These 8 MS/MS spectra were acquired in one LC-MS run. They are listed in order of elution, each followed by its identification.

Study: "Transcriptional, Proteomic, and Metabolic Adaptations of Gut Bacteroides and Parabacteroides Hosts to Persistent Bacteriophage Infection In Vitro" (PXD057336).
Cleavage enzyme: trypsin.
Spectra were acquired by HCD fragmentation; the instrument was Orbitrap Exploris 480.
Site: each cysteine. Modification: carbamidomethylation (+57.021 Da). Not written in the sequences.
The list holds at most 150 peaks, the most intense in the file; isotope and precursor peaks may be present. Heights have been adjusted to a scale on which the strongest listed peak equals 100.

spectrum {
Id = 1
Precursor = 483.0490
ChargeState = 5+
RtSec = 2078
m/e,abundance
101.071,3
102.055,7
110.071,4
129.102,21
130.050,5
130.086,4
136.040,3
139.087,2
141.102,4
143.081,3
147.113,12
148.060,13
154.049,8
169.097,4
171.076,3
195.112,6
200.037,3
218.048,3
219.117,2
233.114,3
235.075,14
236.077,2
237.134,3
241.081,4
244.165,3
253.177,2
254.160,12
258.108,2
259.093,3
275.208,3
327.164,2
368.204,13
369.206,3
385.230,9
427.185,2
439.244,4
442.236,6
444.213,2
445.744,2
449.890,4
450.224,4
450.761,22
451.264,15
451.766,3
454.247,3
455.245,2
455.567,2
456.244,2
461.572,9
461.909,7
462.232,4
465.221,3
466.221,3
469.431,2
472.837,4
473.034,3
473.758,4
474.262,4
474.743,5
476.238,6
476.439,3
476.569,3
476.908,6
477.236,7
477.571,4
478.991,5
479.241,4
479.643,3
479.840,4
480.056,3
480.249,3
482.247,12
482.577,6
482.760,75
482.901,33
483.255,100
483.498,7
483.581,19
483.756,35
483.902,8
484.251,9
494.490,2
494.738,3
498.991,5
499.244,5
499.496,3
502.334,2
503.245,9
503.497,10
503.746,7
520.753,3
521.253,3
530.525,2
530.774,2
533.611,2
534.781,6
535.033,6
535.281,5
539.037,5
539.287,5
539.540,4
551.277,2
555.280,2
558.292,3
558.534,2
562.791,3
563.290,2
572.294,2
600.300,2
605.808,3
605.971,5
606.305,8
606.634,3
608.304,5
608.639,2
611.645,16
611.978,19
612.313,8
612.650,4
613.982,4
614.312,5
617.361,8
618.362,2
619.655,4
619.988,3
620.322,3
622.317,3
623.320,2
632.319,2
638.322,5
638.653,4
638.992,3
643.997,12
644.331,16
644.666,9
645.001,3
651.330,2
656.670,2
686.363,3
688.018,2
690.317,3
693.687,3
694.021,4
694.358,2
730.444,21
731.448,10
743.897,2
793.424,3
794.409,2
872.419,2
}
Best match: RPNNPPRPQGEKPAGNEKPAQE, probable
Matched peaks: {"611.978": "y17+++ isotope", "611.645": "y17+++", "644.331": "y18+++ isotope", "368.204": "b3", "148.060": "y1", "643.997": "y18+++", "254.160": "b2", "644.666": "y18+++ 2nd isotope", "612.313": "y17+++ 2nd isotope", "102.055": "E immonium", "614.312": "b17+++ isotope", "130.050": "y1-H2O", "612.650": "y17+++ 3rd isotope", "613.982": "b17+++", "479.840": "precursor-NH3^5 isotope", "465.221": "b4-NH3", "521.253": "y10++ isotope", "686.363": "b12++", "645.001": "y18+++ 3rd isotope", "369.206": "b3 isotope", "479.643": "precursor-NH3^5", "520.753": "y10++", "622.317": "b11++", "233.114": "b4-NH3++", "259.093": "y2-NH3", "101.071": "Q immonium", "237.134": "b2-NH3", "427.185": "y4-NH3", "555.280": "y5-NH3", "444.213": "y4", "656.670": "b18+++", "872.419": "y8", "456.244": "b8-H2O++", "258.108": "y2-H2O"}

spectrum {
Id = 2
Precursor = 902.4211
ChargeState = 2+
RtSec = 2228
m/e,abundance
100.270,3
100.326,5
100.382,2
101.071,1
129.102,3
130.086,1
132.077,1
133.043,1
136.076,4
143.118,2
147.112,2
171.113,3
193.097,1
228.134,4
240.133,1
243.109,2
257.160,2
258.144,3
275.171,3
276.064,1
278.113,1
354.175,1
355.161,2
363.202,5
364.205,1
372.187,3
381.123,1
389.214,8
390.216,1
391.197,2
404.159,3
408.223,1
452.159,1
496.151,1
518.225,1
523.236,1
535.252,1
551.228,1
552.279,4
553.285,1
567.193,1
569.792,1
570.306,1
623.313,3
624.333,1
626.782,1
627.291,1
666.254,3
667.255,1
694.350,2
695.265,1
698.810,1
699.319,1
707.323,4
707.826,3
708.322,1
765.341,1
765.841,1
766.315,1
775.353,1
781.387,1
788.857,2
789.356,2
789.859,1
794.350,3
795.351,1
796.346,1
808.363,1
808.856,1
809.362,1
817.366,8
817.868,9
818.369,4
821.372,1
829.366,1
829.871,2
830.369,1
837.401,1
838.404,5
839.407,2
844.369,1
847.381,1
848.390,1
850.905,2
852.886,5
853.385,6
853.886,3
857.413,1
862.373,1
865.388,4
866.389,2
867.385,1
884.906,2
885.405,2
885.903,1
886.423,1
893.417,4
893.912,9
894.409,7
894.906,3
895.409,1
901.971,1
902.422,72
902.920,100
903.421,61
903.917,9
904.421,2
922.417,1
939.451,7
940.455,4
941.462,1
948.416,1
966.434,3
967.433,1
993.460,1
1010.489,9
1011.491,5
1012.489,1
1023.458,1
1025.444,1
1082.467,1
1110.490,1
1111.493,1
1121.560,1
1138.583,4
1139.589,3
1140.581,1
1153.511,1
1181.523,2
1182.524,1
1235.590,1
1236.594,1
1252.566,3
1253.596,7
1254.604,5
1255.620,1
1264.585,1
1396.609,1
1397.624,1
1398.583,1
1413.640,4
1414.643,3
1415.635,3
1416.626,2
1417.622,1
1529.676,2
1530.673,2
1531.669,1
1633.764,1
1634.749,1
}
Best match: VAGYCDKATGSAAYNQK, confident
Matched peaks: {"902.920": "precursor++ isotope", "902.422": "precursor++", "903.421": "precursor++ 2nd isotope", "1010.489": "y10", "817.868": "y15++ isotope", "893.912": "precursor-NH3++", "903.917": "precursor++ 3rd isotope", "817.366": "y15++", "389.214": "y3", "894.409": "precursor-NH3++ isotope", "939.451": "y9", "853.385": "y16++ isotope", "1011.491": "y10 isotope", "838.404": "y8", "363.202": "a4", "852.886": "y16++", "136.076": "Y immonium", "552.279": "y4", "865.388": "b8", "1138.583": "y11", "228.134": "b3", "707.323": "y13++", "818.369": "y15++ 2nd isotope", "893.417": "precursor-H2O++", "940.455": "y9 isotope", "1413.640": "y13", "707.826": "y13++ isotope", "1415.635": "b14", "275.171": "y2", "623.313": "y5", "1252.566": "b13", "258.144": "y2-NH3", "129.102": "y1-H2O", "171.113": "b2", "894.906": "precursor-NH3++ 2nd isotope", "1414.643": "y13 isotope", "853.886": "y16++ 2nd isotope", "794.350": "b7", "372.187": "y3-NH3", "966.434": "b9", "1139.589": "y11 isotope", "404.159": "internal CDK", "666.254": "b6", "1416.626": "b14 isotope", "789.356": "y14++ isotope", "839.407": "y8 isotope", "147.112": "y1", "866.389": "b8 isotope", "391.197": "b4", "694.350": "y6", "1530.673": "b15 isotope", "1529.676": "b15", "257.160": "y2-H2O", "143.118": "a2", "788.857": "y14++", "1181.523": "b12", "829.871": "b16++ isotope", "243.109": "internal NQ", "781.387": "y7", "967.433": "b9 isotope", "708.322": "y13++ 2nd isotope", "847.381": "b8-H2O", "551.228": "b5", "133.043": "C(cam) immonium", "829.366": "b16++", "795.351": "b7 isotope", "1110.490": "b11", "1012.489": "y10 2nd isotope", "390.216": "y3 isotope", "993.460": "y10-NH3", "1397.624": "b14-H2O", "808.856": "y15-NH3++", "381.123": "internal GYC", "1182.524": "b12 isotope", "523.236": "a5", "553.285": "y4 isotope", "1236.594": "y12-NH3", "809.362": "y15-NH3++ isotope", "276.064": "internal CD", "535.252": "y4-NH3", "130.086": "y1-NH3", "101.071": "Q immonium", "667.255": "b6 isotope", "922.417": "y9-NH3", "626.782": "b13++", "496.151": "internal GYCD", "569.792": "y11++", "452.159": "internal AGYC", "1417.622": "b14 2nd isotope", "830.369": "b16++ 2nd isotope", "867.385": "b8 2nd isotope", "1396.609": "y13-NH3", "364.205": "a4 isotope", "765.841": "b15++ isotope", "698.810": "y13-NH3++", "1531.669": "b15 2nd isotope", "1023.458": "b10", "789.859": "y14++ 2nd isotope", "765.341": "b15++", "948.416": "b9-H2O", "1235.590": "y12-H2O", "848.390": "b8-H2O isotope", "941.462": "y9 2nd isotope", "844.369": "y16-NH3++", "821.372": "y8-NH3", "278.113": "internal YN", "895.409": "precursor-NH3++ 3rd isotope", "1111.493": "b11 isotope", "808.363": "y15-H2O++", "1121.560": "y11-NH3"}

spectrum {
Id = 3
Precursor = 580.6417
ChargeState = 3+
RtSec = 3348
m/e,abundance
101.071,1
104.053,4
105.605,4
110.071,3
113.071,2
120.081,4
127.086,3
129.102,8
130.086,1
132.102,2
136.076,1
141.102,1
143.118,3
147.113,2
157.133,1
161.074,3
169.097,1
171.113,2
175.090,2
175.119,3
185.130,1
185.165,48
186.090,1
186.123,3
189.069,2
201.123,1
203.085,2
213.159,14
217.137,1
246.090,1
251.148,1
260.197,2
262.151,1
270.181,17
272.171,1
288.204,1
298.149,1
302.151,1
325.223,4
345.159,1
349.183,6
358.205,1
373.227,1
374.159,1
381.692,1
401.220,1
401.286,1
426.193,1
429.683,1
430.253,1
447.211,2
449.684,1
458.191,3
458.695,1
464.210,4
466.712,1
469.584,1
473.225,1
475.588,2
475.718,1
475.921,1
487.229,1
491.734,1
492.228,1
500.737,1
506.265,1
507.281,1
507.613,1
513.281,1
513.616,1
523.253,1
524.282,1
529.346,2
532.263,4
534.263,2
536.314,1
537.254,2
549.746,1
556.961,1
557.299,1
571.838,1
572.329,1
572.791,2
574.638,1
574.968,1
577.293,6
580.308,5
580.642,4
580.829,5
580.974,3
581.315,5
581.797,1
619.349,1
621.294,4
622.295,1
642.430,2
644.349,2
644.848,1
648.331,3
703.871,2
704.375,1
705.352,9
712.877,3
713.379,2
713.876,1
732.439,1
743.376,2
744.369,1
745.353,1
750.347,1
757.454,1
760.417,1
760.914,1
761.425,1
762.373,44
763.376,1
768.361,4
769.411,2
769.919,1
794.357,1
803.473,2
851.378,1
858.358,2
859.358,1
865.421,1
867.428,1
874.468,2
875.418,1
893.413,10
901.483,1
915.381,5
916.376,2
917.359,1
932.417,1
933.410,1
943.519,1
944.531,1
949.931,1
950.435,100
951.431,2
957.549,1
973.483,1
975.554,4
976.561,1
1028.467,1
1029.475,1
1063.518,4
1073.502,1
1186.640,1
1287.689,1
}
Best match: AMLHTDKGEDLQLIR, probable
Matched peaks: {"104.053": "M immonium", "580.642": "precursor+++", "712.877": "y12++", "110.071": "H immonium", "580.974": "precursor+++ isotope", "175.119": "y1", "175.090": "a2", "529.346": "y4", "475.588": "y12+++", "713.379": "y12++ isotope", "203.085": "b2", "644.349": "y11++", "642.430": "y5", "703.871": "y12-H2O++", "513.281": "y13+++", "943.519": "y8", "757.454": "y6", "492.228": "b9++", "401.286": "y3", "644.848": "y11++ isotope", "760.417": "y13-H2O++", "475.921": "y12+++ isotope", "704.375": "y12-H2O++ isotope", "513.616": "y13+++ isotope", "574.968": "precursor-NH3+++", "549.746": "b10++", "536.314": "y9++", "1287.689": "y11", "101.071": "Q immonium", "556.961": "y14+++", "288.204": "y2", "574.638": "precursor-H2O+++", "557.299": "y14+++ isotope", "1186.640": "y10", "713.876": "y12++ 2nd isotope", "760.914": "y13-H2O++ isotope"}
Probably mixed in: GKTAAILMDIK (2+), giving y1 147.113, b2 186.123, y2 260.197, b4 358.205, y4 506.265, y5 619.349, y7 803.473, b9 901.483, y9 975.554

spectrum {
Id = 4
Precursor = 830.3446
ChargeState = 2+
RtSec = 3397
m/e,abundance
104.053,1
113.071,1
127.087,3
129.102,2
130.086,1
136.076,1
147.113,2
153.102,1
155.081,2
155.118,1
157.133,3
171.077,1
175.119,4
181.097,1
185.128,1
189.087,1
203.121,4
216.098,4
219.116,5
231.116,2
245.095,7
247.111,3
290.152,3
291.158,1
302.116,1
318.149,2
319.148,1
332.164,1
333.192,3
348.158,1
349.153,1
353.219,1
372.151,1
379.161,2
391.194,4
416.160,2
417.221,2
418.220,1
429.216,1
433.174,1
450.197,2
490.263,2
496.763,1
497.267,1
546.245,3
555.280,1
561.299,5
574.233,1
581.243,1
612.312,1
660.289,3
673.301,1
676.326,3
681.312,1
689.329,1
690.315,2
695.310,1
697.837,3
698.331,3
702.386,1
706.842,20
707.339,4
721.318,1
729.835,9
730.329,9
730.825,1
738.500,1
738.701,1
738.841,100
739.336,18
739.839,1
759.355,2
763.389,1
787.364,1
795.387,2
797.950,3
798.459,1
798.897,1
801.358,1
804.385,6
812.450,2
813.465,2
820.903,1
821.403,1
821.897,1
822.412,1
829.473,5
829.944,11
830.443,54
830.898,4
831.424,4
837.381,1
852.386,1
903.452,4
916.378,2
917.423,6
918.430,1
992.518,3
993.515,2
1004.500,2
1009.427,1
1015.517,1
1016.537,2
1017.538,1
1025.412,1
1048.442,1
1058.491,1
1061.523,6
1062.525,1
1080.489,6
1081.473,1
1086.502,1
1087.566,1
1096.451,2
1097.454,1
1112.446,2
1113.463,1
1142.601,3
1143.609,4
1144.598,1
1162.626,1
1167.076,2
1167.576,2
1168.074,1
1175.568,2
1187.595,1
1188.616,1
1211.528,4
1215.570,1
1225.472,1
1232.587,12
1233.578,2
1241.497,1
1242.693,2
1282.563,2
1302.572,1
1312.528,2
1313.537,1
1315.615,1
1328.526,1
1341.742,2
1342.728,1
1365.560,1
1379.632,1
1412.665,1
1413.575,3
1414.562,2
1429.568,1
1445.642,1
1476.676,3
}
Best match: M[+15.9949]VTSESGDCNMVWK, probable
Matched peaks: {"219.116": "a2", "1413.575": "y12", "247.111": "b2", "333.192": "y2", "147.113": "y1", "129.102": "y1-H2O", "1096.451": "y9", "1312.528": "y11", "348.158": "b3", "1313.537": "y11 isotope", "1009.427": "y8", "104.053": "M immonium", "130.086": "y1-NH3", "1097.454": "y9 isotope", "837.381": "y6"}
Probably mixed in: ALPM[+15.9949]GNGTVQDAVTDR (2+), giving y1 175.119, b2 185.128, y3 391.194, b4 429.216, y4 490.263, y5 561.299, y6 676.326, y7 804.385, y8 903.452, y9 1004.500, y10 1061.523, y11 1175.568, y12 1232.587, y14 1476.676

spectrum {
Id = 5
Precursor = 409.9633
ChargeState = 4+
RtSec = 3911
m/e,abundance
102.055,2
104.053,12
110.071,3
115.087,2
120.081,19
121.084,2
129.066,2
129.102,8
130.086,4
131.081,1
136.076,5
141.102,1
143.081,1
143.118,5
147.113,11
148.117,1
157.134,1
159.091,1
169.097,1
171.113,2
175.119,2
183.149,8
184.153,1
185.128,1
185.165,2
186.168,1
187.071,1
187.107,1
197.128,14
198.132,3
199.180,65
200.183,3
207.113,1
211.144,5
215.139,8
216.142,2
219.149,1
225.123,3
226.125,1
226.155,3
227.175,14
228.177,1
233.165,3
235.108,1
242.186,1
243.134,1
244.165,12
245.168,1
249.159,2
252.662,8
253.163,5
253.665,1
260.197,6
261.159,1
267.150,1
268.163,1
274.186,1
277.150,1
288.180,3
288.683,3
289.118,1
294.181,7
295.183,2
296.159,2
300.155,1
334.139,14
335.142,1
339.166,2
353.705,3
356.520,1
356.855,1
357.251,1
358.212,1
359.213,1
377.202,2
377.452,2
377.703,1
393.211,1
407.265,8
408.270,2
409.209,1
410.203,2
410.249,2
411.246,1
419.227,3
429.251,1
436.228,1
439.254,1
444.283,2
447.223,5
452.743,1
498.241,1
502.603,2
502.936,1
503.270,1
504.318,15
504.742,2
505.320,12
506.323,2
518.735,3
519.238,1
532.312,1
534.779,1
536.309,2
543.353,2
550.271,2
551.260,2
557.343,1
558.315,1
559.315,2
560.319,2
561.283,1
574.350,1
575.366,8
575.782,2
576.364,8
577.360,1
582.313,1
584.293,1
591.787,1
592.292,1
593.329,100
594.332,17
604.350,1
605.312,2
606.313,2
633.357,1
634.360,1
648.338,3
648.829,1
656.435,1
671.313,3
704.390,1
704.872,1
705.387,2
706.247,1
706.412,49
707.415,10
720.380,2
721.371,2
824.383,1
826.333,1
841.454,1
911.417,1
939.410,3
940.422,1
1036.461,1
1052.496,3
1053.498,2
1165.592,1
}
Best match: MPIIDYHCHLIPK, probable
Matched peaks: {"104.053": "M immonium", "244.165": "y2", "147.113": "y1", "129.102": "y1-H2O", "136.076": "Y immonium", "130.086": "y1-NH3", "226.155": "y2-H2O", "648.338": "y10++", "110.071": "H immonium", "377.452": "y12++++ isotope", "377.202": "y12++++", "502.603": "y12+++", "592.292": "y9++ isotope", "503.270": "y12+++ 2nd isotope", "245.168": "y2 isotope", "704.872": "y11++", "502.936": "y12+++ isotope", "591.787": "y9++", "357.251": "y3", "377.703": "y12++++ 2nd isotope", "148.117": "y1 isotope", "452.743": "y7++", "356.855": "y8+++ isotope", "356.520": "y8+++"}
Probably mixed in: ILGEFLK (2+), giving b2 227.175, y2 260.197, y3 407.265, y4 536.309, y5 593.329, y6 706.412

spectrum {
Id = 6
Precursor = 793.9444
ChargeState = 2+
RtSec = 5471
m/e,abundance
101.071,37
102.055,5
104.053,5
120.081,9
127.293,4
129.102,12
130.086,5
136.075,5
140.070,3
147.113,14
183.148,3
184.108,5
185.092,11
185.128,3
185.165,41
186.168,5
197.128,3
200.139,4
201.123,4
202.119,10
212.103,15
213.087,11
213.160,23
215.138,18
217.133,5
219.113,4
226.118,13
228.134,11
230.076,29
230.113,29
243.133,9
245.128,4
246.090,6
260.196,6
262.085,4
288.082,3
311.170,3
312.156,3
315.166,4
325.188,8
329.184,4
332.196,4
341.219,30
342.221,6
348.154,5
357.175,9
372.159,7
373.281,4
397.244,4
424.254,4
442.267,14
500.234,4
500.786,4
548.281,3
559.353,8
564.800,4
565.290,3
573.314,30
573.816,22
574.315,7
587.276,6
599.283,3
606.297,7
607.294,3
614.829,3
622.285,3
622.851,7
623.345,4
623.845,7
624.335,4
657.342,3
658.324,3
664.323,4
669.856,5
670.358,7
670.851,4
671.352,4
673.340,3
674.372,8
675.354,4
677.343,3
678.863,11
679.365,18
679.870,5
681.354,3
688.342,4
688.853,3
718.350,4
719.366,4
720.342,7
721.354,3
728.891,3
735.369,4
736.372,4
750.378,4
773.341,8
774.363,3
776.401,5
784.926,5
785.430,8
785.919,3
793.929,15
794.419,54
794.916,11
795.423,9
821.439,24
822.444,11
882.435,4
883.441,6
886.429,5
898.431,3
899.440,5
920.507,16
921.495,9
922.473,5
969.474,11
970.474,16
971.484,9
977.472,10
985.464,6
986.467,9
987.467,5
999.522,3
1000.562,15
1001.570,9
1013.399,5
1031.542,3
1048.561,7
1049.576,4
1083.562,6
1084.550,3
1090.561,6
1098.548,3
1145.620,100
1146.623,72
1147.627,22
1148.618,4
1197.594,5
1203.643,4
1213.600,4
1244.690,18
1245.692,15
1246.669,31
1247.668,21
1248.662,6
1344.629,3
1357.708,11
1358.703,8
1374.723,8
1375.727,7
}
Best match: LVQTPQVFDADLLK, confident
Matched peaks: {"1145.620": "y10", "1146.623": "y10 isotope", "185.165": "a2", "101.071": "Q immonium", "1246.669": "y11", "573.314": "y10++", "341.219": "b3", "230.113": "internal QT", "821.439": "y7", "213.160": "b2", "573.816": "y10++ isotope", "1147.627": "y10 2nd isotope", "1247.668": "y11 isotope", "679.365": "y12-H2O++ isotope", "920.507": "y8", "212.103": "internal QT-H2O", "147.113": "y1", "442.267": "b4", "226.118": "internal PQ", "129.102": "y1-H2O", "228.134": "internal VQ", "678.863": "y12-H2O++", "1357.708": "y12-NH3", "822.444": "y7 isotope", "202.119": "internal QT-CO", "120.081": "F immonium", "785.430": "precursor-NH3++", "325.188": "internal PQV", "674.372": "y6", "1374.723": "y12", "1358.703": "y12-NH3 isotope", "1048.561": "y9", "574.315": "y10++ 2nd isotope", "1375.727": "y12 isotope", "342.221": "b3 isotope", "260.196": "y2", "1248.662": "y11 2nd isotope", "679.870": "y12-H2O++ 2nd isotope", "130.086": "y1-NH3", "186.168": "a2 isotope", "564.800": "y10-NH3++", "329.184": "internal VQT", "424.254": "b4-H2O", "200.139": "internal VQ-CO", "373.281": "y3", "1031.542": "y9-NH3", "311.170": "internal VQT-H2O", "658.324": "internal PQVFDA", "657.342": "y6-NH3", "728.891": "y13-NH3++", "614.829": "y11-H2O++"}
Probably mixed in: EIMNLSYLAEQM[+15.9949]K (2+), giving b2 243.133, y5 622.285, y6 735.369, y7 898.431, y8 985.464, y9 1098.548

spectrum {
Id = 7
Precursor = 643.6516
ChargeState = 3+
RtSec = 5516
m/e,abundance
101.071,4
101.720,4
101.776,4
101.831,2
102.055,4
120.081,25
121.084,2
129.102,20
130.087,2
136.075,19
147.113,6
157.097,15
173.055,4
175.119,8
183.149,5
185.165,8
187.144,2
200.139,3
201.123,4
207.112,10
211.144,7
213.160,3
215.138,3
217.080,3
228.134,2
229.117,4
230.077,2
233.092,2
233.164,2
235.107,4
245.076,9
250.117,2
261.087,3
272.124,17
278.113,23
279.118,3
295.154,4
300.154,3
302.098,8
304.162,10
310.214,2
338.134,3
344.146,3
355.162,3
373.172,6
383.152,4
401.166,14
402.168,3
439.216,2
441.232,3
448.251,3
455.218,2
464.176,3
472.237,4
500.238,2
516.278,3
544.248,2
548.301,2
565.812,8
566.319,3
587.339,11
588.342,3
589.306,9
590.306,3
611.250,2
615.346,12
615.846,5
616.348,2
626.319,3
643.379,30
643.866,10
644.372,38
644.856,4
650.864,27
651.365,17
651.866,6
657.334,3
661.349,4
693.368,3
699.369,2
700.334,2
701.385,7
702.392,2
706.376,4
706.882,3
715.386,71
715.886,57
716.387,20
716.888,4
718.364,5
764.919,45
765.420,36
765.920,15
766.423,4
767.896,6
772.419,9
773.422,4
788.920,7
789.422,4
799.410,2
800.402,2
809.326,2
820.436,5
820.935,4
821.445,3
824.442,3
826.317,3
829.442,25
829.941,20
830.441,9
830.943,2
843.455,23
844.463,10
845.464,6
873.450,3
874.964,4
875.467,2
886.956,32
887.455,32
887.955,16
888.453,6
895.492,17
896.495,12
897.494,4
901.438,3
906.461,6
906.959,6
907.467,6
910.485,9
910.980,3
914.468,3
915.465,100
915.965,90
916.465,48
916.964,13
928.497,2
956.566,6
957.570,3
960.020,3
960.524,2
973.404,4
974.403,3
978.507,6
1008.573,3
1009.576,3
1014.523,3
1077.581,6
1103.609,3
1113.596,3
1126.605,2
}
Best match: AYNDFSQFIAANPTLEK, confident
Matched peaks: {"120.081": "F immonium", "843.455": "y8", "129.102": "y1-H2O", "136.075": "Y immonium", "587.339": "y5", "207.112": "a2", "844.463": "y8 isotope", "772.419": "y7", "701.385": "y6", "147.113": "y1", "845.464": "y8 2nd isotope", "973.404": "b8", "773.422": "y7 isotope", "235.107": "b2", "102.055": "E immonium", "101.071": "Q immonium", "588.342": "y5 isotope", "1103.609": "y10", "464.176": "b4", "974.403": "b8 isotope", "702.392": "y6 isotope", "130.087": "y1-NH3", "121.084": "F immonium isotope", "611.250": "b5"}
Probably mixed in: YNLPVFLYEK (2+), giving b2 278.113, y3 439.216, y5 699.369, y7 895.492, y8 1008.573

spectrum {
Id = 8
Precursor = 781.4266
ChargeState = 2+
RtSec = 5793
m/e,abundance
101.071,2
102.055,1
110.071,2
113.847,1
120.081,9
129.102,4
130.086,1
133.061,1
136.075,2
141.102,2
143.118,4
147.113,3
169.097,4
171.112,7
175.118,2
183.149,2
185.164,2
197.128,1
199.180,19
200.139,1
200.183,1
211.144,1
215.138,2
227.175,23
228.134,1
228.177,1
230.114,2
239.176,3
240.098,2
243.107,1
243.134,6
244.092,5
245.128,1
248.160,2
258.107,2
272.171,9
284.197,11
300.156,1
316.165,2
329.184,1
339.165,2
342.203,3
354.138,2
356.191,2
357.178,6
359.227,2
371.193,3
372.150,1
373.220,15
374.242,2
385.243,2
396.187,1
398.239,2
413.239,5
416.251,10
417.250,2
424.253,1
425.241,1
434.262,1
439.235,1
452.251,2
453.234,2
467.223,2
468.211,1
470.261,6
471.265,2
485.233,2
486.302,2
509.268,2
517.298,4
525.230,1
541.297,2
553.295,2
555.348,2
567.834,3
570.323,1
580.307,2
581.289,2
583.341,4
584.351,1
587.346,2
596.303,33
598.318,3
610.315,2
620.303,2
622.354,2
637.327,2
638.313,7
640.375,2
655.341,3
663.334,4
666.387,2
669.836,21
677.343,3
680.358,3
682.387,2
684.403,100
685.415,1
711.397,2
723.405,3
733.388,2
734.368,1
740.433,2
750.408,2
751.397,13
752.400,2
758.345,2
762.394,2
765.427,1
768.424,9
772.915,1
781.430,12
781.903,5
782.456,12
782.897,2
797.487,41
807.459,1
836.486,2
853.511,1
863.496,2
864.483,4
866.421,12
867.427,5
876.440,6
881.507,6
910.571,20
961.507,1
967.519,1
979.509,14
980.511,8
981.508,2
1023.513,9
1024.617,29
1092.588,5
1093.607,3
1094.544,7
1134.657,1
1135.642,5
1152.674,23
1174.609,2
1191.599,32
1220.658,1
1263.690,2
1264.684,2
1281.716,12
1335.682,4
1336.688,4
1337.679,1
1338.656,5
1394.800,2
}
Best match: LLDQLLDAYTPTAK, confident
Matched peaks: {"227.175": "b2", "199.180": "a2", "979.509": "y9", "751.397": "y7", "781.430": "precursor++", "866.421": "y8", "416.251": "y4", "980.511": "y9 isotope", "470.261": "b4", "357.178": "internal LDQ", "867.427": "y8 isotope", "413.239": "internal LLDA", "1092.588": "y10", "864.483": "b8-H2O", "1335.682": "y12", "1336.688": "y12 isotope", "517.298": "y5", "129.102": "y1-H2O", "583.341": "b5", "663.334": "y6-NH3", "147.113": "y1", "371.193": "internal TPTA", "342.203": "b3", "680.358": "y6", "398.239": "y4-H2O", "101.071": "Q immonium", "136.075": "Y immonium", "417.250": "y4 isotope", "752.400": "y7 isotope", "981.508": "y9 2nd isotope", "453.234": "b4-NH3", "555.348": "a5", "471.265": "b4 isotope", "452.251": "b4-H2O", "733.388": "y7-H2O", "1220.658": "y11", "200.183": "a2 isotope", "130.086": "y1-NH3", "228.177": "b2 isotope", "200.139": "y2-H2O", "772.915": "precursor-NH3++", "300.156": "internal LDA", "961.507": "y9-H2O", "734.368": "y7-NH3"}